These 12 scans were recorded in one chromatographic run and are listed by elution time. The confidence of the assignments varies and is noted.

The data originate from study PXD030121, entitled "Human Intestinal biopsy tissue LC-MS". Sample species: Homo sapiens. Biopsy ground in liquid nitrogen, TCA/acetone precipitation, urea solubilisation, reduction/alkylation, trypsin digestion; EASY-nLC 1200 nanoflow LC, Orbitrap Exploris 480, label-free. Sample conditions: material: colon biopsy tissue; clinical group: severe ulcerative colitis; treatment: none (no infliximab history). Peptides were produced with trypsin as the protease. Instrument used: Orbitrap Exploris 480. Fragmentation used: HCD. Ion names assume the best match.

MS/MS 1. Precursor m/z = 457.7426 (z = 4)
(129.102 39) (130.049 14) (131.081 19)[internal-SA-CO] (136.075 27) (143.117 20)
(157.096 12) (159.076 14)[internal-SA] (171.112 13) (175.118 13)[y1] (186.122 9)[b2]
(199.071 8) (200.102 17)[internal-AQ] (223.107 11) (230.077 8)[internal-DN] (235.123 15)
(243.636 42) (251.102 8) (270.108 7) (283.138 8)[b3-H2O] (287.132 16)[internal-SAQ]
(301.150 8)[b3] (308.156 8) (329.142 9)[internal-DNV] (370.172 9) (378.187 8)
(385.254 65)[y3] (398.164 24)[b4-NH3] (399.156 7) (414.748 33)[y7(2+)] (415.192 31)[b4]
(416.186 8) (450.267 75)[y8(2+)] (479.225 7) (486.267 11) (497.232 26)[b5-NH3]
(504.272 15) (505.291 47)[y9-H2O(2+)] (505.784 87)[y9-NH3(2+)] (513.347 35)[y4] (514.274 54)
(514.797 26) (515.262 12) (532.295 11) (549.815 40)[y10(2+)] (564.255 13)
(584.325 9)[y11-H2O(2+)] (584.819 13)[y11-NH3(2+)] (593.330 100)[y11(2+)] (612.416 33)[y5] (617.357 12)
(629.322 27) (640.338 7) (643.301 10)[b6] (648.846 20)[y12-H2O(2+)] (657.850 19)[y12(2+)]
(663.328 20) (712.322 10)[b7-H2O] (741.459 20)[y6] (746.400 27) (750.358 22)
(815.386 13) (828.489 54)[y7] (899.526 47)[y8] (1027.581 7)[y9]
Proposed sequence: GKDNVESAQASEVKPLR
Certainty: 99%
Molecular formula: C76H130N24O28 | Protein: Cadherin-17 (CDH17, Q12864) | Location: 815-831

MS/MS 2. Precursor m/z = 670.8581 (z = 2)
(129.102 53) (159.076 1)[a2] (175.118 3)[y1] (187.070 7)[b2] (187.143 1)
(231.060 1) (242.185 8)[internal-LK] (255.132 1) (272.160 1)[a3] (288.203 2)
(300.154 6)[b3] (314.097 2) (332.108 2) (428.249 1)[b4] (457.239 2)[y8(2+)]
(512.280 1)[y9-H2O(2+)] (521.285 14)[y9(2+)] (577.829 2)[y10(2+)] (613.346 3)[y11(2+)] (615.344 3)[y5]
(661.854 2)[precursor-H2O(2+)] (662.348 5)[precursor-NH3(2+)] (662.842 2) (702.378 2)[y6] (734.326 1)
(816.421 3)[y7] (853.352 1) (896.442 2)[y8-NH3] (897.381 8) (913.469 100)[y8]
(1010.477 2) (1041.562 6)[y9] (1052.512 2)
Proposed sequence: DALKPNSPLTER
Certainty: 99%
Molecular formula: C57H97N17O20 | Protein: Tetratricopeptide repeat protein 38 (TTC38, Q5R3I4) | Location: 446-457

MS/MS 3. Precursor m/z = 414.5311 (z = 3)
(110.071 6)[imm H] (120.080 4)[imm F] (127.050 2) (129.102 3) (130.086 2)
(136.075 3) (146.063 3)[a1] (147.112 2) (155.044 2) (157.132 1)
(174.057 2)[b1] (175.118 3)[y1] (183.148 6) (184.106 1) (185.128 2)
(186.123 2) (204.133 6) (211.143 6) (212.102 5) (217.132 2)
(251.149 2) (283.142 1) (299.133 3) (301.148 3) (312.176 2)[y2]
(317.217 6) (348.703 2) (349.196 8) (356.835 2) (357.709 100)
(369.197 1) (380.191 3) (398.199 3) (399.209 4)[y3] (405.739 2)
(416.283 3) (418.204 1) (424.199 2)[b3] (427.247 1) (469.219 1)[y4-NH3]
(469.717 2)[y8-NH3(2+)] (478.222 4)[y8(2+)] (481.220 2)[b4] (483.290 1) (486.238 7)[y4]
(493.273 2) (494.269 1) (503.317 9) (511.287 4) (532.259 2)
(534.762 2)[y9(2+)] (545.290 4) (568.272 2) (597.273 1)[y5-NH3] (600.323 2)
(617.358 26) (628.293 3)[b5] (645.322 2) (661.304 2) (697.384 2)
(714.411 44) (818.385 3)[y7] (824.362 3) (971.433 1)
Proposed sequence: (+42.01)-MIHGFQSSHR
Certainty: 90%
Molecular formula: C53H80N18O15S | Protein: TIP41-like protein (TIPRL, O75663) | Location: 2-11
Probably mixed in: LPNSVLGK (2+, m/z 414.25): y1 (147.11), y2 (204.13), b2 (211.14), y3 (317.22), y4 (416.28), y5 (503.32), b5 (511.29), y6 (617.36), y7 (714.41)

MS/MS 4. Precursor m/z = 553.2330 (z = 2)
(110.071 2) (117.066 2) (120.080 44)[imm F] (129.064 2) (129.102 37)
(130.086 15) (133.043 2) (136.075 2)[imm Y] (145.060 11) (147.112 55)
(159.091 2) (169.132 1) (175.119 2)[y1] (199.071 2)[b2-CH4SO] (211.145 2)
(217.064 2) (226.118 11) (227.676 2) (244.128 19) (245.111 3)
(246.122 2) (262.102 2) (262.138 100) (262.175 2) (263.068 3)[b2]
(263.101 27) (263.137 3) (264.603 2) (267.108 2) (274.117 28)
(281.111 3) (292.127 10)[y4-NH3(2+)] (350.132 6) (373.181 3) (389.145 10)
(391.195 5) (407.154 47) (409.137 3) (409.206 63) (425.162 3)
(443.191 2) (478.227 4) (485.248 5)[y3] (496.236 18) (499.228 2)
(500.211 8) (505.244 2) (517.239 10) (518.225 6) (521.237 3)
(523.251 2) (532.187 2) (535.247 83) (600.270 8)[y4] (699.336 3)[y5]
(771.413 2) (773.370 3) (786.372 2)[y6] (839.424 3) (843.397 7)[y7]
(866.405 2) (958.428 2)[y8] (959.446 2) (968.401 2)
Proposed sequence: M(+15.99)DGSVDFYR
Certainty: 90%
Molecular formula: C47H68N12O17S | Protein: Ficolin-1 (FCN1, O00602) | Location: 162-170

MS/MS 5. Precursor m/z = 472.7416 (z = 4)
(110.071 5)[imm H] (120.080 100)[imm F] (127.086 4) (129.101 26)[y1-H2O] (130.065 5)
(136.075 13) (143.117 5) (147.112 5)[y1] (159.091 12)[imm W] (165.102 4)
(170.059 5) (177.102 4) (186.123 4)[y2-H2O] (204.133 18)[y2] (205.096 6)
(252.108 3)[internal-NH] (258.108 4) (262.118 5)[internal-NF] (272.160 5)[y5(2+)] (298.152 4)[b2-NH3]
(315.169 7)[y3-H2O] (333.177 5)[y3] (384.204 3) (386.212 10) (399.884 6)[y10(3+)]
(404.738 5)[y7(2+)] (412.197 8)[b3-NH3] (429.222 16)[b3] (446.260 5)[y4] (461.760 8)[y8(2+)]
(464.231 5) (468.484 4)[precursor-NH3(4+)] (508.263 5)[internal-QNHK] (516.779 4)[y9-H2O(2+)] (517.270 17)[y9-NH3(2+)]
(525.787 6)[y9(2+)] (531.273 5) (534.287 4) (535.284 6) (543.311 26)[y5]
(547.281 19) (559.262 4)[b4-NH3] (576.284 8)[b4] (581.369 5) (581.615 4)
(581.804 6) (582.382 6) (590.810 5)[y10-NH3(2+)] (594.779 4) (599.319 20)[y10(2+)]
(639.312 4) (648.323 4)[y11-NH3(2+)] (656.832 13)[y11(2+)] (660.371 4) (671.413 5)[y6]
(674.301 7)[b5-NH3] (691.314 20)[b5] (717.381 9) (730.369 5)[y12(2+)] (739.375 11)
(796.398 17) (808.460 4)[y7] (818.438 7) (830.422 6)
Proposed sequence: KWNFDFQNHKPLEGK
Certainty: 99%
Molecular formula: C88H126N24O23 | Protein: Cyclin-dependent kinase inhibitor 1B (CDKN1B, P46527) | Location: 59-73

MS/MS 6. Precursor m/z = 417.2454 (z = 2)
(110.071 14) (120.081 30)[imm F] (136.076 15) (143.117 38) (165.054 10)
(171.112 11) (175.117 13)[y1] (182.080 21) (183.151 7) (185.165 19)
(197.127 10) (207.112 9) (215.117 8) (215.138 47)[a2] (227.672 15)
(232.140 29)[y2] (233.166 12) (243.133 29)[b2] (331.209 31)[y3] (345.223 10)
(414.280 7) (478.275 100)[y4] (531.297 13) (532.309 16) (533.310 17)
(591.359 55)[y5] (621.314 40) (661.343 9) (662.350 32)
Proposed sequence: ELIFVGR
Certainty: 99%
Molecular formula: C39H64N10O10 | Protein: Centrosomal protein of 170 kDa protein B (CEP170B, Q9Y4F5) | Location: 21-27

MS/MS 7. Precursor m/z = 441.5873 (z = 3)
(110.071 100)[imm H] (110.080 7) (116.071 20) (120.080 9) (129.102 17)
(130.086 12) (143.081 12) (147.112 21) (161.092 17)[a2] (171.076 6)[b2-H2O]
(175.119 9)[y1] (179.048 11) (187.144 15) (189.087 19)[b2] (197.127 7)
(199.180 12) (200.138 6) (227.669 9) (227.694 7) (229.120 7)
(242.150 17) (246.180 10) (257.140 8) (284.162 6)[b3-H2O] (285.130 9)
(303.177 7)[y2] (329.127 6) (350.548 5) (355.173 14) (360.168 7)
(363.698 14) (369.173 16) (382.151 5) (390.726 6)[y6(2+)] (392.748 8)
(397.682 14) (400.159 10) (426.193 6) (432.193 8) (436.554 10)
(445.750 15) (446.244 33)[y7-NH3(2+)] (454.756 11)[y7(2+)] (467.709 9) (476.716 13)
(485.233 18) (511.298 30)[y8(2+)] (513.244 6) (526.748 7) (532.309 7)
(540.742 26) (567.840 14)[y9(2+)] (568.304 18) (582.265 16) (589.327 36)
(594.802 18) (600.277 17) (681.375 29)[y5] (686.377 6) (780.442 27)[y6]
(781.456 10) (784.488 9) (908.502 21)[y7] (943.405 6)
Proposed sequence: STLLQVLQHQR
Certainty: 99%
Molecular formula: C57H99N19O17 | Protein: Tetratricopeptide repeat protein 4 (TTC4, O95801) | Location: 344-354

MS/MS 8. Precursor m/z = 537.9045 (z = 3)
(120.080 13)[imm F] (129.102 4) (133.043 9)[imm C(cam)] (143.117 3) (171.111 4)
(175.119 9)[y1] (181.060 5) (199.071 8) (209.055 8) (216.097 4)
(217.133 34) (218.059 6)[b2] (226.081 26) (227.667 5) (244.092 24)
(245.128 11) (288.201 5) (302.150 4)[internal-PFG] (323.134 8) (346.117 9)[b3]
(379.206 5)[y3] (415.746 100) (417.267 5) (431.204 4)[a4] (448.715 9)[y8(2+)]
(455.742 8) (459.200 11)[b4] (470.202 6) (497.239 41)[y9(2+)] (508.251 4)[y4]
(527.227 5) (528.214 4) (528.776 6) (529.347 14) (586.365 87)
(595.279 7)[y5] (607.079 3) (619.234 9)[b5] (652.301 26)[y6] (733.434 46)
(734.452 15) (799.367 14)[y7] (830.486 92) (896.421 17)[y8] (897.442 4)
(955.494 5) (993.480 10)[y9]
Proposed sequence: GC(+57.02)QLC(+57.02)PPFGSEGFR
Certainty: 99%
Molecular formula: C69H102N20O21S2 | Protein: Latent-transforming growth factor beta-binding protein 4 (LTBP4, Q8N2S1) | Location: 443-456
Probably mixed in: ENPFGIQIR (2+, m/z 537.29): b2 (244.09), y2 (288.20), y4 (529.35), y5 (586.37), y6 (733.43), y7 (830.49)

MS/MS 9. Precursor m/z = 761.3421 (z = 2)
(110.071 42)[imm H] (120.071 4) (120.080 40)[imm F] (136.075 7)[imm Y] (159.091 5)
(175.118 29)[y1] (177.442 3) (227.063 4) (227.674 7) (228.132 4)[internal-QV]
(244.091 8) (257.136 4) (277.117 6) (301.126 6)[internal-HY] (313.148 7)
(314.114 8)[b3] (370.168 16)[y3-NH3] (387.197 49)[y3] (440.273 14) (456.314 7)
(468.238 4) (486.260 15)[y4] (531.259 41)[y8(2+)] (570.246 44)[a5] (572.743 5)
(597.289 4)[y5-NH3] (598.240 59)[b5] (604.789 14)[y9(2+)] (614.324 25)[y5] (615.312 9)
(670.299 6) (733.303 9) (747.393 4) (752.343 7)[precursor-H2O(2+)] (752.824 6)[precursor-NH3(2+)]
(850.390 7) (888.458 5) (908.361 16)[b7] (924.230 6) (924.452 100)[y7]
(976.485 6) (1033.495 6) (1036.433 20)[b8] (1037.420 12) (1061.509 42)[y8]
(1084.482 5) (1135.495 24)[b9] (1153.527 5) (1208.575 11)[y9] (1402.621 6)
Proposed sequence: (-17.03)-QAMFHYFQVPDR
Certainty: 90%
Molecular formula: C71H96N18O18S | Protein: N-acetyl-D-glucosamine kinase (NAGK, Q9UJ70) | Location: 186-197

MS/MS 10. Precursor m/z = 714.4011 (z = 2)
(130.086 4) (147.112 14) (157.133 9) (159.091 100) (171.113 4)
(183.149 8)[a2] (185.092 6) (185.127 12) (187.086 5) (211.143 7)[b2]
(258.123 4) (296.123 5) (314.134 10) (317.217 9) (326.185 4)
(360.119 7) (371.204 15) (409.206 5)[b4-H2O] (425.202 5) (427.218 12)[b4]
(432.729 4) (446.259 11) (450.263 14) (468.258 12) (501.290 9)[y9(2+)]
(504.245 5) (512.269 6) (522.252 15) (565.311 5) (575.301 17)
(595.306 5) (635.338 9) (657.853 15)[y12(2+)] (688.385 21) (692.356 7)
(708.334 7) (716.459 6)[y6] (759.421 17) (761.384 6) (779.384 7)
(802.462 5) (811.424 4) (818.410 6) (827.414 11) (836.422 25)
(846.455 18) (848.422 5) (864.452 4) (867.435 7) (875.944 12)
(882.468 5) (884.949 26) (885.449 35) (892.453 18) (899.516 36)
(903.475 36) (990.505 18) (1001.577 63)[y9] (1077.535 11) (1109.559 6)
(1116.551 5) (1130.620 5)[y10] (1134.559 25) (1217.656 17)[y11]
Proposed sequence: LPSEPGMTLLTIR
Certainty: 90%
Molecular formula: C63H110N16O19S | Protein: Axin interactor, dorsalization-associated protein (AIDA, Q96BJ3) | Location: 160-172
Probably mixed in: IAWPPPTELGSSGSALEEGIK (3+, m/z 713.70): y1 (147.11), b2 (185.13), y3 (317.22), b3 (371.20), y4 (446.26), b4 (468.26), b5 (565.31), y5 (575.30), y6 (688.39), y7 (759.42), y8 (846.46), b8 (892.45), y9 (903.48), y10 (990.51), y11 (1077.54), y12 (1134.56)

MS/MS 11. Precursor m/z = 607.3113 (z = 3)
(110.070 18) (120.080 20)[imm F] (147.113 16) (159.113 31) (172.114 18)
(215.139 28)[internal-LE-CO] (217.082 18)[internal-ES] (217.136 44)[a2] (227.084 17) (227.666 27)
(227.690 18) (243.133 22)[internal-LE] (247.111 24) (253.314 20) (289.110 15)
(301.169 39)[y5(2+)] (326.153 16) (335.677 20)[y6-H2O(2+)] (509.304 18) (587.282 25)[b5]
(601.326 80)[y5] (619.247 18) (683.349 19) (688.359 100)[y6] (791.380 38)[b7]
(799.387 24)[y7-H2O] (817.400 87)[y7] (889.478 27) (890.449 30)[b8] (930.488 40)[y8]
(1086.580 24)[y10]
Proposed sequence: MIDQVFGVLESPELSR
Certainty: 90%
Molecular formula: C80H130N20O26S | Protein: Centrosomal protein of 170 kDa protein B (CEP170B, Q9Y4F5) | Location: 587-602

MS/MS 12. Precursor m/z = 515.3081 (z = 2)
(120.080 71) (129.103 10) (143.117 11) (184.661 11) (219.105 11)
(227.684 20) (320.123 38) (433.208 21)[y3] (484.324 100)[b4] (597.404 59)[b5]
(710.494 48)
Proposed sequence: NIKKLEER
Certainty: 30%